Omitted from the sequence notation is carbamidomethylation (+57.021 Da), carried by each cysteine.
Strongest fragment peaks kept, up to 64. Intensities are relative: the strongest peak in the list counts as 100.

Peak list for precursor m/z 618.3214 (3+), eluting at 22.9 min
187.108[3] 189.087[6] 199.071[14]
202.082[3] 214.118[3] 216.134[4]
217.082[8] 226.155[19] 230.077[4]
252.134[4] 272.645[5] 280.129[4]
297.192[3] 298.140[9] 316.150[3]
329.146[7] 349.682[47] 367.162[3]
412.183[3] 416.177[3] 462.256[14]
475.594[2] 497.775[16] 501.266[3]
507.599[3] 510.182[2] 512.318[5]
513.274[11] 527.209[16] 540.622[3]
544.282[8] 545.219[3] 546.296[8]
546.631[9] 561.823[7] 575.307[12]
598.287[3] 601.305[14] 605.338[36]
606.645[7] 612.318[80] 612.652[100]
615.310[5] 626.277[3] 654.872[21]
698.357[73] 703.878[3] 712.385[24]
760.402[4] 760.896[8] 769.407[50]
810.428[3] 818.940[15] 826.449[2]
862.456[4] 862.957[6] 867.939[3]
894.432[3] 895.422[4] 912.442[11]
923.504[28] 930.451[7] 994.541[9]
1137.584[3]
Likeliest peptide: ESVNDVSKAPKPGPQSGR, 99%
Molecular formula: C77H129N25O28
Precursor error: -0.8 ppm
Share of listed intensity explained: 93%
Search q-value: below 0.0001
Taxon: Chaetomium thermophilum
Neutral mass: 1851.942 Da
Stretches of unproven order: P14-R18
Labelled peaks: {"y5+": 544.282, "y5++": 272.645, "y6+": 601.305, "y7+": 698.357, "y7++": 349.682, "y8+": 826.449, "y9+": 923.504, "y9++": 462.256, "y10+": 994.541, "y10++": 497.775, "y11++": 561.823, "y12++": 605.338, "y13++": 654.872, "y14++": 712.385, "y15++": 769.407, "y15+++": 513.274, "y16++": 818.940, "y16+++": 546.296, "y17++": 862.456, "y17+++": 575.307, "b2+": 217.082, "b3+": 316.150, "b5+": 545.219, "b9+": 930.451, "y15-H2O++": 760.402, "y15-NH3++": 760.896, "y16-NH3++": 810.428, "b2-H2O+": 199.071, "b3-H2O+": 298.140, "b4-H2O+": 412.183, "b5-H2O+": 527.209, "b6-H2O+": 626.277, "b9-H2O+": 912.442, "b11-H2O+": 1137.584, "a2+": 189.087, "p-H2O+++": 612.318, "p-NH3+++": 612.652, "int. SV": 187.108, "int. ND-CO": 202.082, "int. VN": 214.118, "int. SK": 216.134, "int. PK": 226.155, "int. ND": 230.077, "int. PGP": 252.134, "int. KAP": 297.192, "int. VND": 329.146, "int. SVND": 416.177, "y16+++ isotope": 546.631, "y17++ isotope": 862.957}

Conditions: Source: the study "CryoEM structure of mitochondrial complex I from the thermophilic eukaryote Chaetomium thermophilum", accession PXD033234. Sample origin: Thermochaetoides thermophila. The sample: material: purified mitochondrial complex I. Protease used: trypsin. Mass spectrometer: Orbitrap Fusion Lumos. Fragmentation method: HCD.